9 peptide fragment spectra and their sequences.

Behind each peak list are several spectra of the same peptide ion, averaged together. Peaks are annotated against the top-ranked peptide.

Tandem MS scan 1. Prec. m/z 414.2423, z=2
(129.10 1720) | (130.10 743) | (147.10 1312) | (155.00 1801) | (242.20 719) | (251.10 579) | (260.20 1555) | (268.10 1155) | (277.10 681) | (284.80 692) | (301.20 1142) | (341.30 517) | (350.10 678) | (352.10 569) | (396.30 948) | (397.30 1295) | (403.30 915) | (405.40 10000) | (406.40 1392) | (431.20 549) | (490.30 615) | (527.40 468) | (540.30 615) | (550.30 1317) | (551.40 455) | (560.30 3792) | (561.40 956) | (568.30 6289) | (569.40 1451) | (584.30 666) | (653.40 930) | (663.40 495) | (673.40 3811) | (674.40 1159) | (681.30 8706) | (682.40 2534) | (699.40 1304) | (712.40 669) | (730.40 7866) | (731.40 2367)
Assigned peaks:
mz,ion
147.10,y1
260.20,y2
397.30,y3
560.30,y4
673.40,y5
730.40,y6
155.00,b2
268.10,b3
431.20,b4
568.30,b5
681.30,b6
129.10,y1-H2O
242.20,y2-H2O
712.40,y6-H2O
251.10,b3-NH3
550.30,b5-H2O
663.40,b6-H2O
540.30,a5
653.40,a6
405.40,precursor-H2O++
551.40,b5-H2O 13C
561.40,y4 13C
569.40,b5 13C
674.40,y5 13C
682.40,b6 13C
731.40,y6 13C
Assignment: PGLYHIK
P(correct): 99%
Modified residues: none
Species: Schizosaccharomyces pombe

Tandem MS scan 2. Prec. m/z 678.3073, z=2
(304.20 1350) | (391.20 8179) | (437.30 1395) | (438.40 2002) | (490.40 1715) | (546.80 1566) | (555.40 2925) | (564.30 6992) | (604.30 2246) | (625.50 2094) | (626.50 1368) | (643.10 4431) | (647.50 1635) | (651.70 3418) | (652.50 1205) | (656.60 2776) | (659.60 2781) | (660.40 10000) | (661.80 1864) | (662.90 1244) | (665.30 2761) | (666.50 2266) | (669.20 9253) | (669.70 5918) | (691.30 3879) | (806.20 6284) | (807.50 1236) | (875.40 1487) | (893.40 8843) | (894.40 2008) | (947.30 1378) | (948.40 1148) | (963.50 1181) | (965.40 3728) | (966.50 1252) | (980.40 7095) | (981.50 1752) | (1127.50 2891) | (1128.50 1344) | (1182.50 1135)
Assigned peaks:
mz,ion
304.20,y2
391.20,y3
490.40,y4
604.30,y5
691.30,y6
806.20,y7
893.40,y8
980.40,y9
1127.50,y10
564.30,y10++
665.30,b6
965.40,b9
875.40,y8-H2O
963.50,y9-NH3
555.40,y10-H2O++
669.20,precursor-H2O++
894.40,y8 13C
966.50,b9 13C
981.50,y9 13C
1128.50,y10 13C
Assignment: LDFSSDSNVSER
P(correct): 99%
Modified residues: none
Species: Schizosaccharomyces pombe

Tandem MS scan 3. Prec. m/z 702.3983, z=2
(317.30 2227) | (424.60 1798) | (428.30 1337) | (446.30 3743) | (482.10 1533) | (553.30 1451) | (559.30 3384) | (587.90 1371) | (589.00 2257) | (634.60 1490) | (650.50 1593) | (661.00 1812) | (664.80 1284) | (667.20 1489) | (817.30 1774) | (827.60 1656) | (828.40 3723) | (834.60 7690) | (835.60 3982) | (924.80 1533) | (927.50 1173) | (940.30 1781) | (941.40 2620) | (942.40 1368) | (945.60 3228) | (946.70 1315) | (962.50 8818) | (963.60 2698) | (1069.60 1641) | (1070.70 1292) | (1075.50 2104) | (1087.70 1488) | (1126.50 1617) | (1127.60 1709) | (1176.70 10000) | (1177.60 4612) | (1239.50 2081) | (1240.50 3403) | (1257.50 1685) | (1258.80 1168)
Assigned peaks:
mz,ion
317.30,y3
446.30,y4
559.30,y5
834.60,y7
962.50,y8
482.10,y8++
1075.50,y9
1176.70,y10
589.00,y10++
1087.70,b9
1257.50,b11
428.30,y4-H2O
1258.80,y11-NH3
553.30,b5-NH3
828.40,b7-NH3
941.40,b8-NH3
1069.60,b9-H2O
1126.50,b10-H2O
1127.60,b10-NH3
835.60,y7 13C
942.40,b8-NH3 13C
963.60,y8 13C
1070.70,b9-H2O 13C
1177.60,y10 13C
Assignment: QVTLQQFLEGLK
P(correct): 99%
Modified residues: none
Species: Schizosaccharomyces pombe

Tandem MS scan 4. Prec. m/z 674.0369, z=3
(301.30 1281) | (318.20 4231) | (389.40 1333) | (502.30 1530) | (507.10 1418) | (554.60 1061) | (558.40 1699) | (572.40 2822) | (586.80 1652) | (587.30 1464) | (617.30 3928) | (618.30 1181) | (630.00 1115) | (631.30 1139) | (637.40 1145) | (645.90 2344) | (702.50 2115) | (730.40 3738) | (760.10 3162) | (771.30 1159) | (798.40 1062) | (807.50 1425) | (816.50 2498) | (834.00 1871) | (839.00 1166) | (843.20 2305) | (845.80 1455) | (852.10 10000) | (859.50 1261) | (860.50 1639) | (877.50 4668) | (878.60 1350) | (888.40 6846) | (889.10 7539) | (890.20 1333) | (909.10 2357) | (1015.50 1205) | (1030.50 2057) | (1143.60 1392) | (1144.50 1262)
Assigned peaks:
mz,ion
318.20,y3
502.30,y5
617.30,y6
730.40,y7
877.50,y8
1030.50,b10
1143.60,b11
572.40,b11++
645.90,b12++
702.50,b13++
760.10,b14++
816.50,b15++
852.10,b16++
909.10,b17++
859.50,y8-H2O
860.50,y8-NH3
586.80,y11-H2O++
807.50,b15-H2O++
843.20,b16-H2O++
618.30,y6 13C
878.60,y8 13C
1144.50,b11 13C
Assignment: KVEDIGSTSLIFIDLANGK
P(correct): 90%
Modified residues: none
Species: Schizosaccharomyces pombe

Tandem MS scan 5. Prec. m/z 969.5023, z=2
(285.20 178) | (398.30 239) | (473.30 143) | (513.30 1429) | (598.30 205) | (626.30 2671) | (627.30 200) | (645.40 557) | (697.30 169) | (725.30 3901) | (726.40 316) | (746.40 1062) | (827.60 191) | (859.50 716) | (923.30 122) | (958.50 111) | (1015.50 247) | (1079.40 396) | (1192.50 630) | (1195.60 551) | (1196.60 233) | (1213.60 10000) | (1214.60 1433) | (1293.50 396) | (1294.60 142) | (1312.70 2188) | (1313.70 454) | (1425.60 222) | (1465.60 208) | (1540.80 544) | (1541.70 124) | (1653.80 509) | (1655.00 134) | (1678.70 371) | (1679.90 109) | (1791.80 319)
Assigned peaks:
mz,ion
958.50,y10
1015.50,y11
1213.60,y13
1653.80,y17
285.20,b2
725.30,b6
1195.60,y13-H2O
398.30,b3-H2O
513.30,b4-H2O
697.30,a6
726.40,b6 13C
1214.60,y13 13C
1655.00,y17 13C
Assignment: KRMDGHVVGSSAPAINNGK
P(correct): 90%
Modified residues: none
Species: Schizosaccharomyces pombe

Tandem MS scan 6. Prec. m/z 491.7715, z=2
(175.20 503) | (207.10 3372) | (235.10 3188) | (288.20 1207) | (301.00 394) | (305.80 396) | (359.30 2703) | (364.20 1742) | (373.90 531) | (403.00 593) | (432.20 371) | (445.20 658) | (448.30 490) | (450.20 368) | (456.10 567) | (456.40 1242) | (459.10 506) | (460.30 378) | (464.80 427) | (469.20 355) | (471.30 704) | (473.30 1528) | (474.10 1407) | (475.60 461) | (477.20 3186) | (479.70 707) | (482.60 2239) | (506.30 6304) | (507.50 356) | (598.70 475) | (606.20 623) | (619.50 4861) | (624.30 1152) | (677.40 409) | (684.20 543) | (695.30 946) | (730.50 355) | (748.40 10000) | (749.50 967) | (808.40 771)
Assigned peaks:
mz,ion
175.20,y1
288.20,y2
359.30,y3
506.30,y4
619.50,y5
748.40,y6
448.30,y7++
235.10,b2
364.20,b3
477.20,b4
624.30,b5
695.30,b6
808.40,b7
730.50,y6-H2O
606.20,b5-H2O
677.40,b6-H2O
207.10,a2
482.60,precursor-H2O++
749.50,y6 13C
Assignment: SFELFALR
P(correct): 99%
Modified residues: none
Species: Schizosaccharomyces pombe

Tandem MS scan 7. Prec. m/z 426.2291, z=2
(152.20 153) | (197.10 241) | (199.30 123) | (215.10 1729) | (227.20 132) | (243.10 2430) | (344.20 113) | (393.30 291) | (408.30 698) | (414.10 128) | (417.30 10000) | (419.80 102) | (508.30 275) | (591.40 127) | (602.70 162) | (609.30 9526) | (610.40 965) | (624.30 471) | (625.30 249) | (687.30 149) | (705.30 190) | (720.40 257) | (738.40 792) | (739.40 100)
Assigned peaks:
mz,ion
393.30,y3
508.30,y4
609.30,y5
738.40,y6
243.10,b2
344.20,b3
720.40,y6-H2O
215.10,a2
417.30,precursor-H2O++
610.40,y5 13C
739.40,y6 13C
Assignment: LETDFVK
P(correct): 99%
Modified residues: none
Species: Schizosaccharomyces pombe

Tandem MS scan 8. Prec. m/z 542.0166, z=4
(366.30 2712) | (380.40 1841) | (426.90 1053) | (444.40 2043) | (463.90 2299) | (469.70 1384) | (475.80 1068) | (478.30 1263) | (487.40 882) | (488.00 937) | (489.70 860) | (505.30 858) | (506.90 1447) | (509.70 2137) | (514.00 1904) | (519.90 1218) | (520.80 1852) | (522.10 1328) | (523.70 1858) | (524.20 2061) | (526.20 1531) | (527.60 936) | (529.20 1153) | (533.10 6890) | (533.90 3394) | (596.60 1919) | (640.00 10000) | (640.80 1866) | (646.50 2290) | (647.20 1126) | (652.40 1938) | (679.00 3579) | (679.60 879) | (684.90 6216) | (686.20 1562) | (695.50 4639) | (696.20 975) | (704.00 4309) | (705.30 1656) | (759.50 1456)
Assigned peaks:
mz,ion
640.00,y11++
704.00,y12++
684.90,y19+++
759.50,b8
380.40,b8++
444.40,b9++
488.00,b10++
596.60,y10++ or b12++
Assignment: LPAHSGPVQSM(ox)AFHPQETSK
P(correct): 90%
Modified residues: oxidation on M11
Species: Schizosaccharomyces pombe

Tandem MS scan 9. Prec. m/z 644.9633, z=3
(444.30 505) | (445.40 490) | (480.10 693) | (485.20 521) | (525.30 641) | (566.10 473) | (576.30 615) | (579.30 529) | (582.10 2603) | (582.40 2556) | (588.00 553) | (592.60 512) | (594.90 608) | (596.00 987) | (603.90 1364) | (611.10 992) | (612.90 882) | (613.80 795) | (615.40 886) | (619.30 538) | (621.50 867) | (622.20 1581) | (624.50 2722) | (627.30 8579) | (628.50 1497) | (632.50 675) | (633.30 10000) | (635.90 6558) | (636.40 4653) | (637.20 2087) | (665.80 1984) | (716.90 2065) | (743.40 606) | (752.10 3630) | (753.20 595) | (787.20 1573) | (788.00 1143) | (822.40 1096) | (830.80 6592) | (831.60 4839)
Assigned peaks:
mz,ion
622.20,y14++
665.80,y15++
752.10,y17++
830.80,y19++
485.20,b6-NH3
787.20,y18++ or b9-NH3
Assignment: NGTSAATSNGTGTGAGTGASHR
P(correct): 90%
Modified residues: none
Species: Schizosaccharomyces pombe

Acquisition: Sample source (organism): Schizosaccharomyces pombe. Precursor fragmentation: CID. Expect fragment mass errors of up to 0.5 m/z.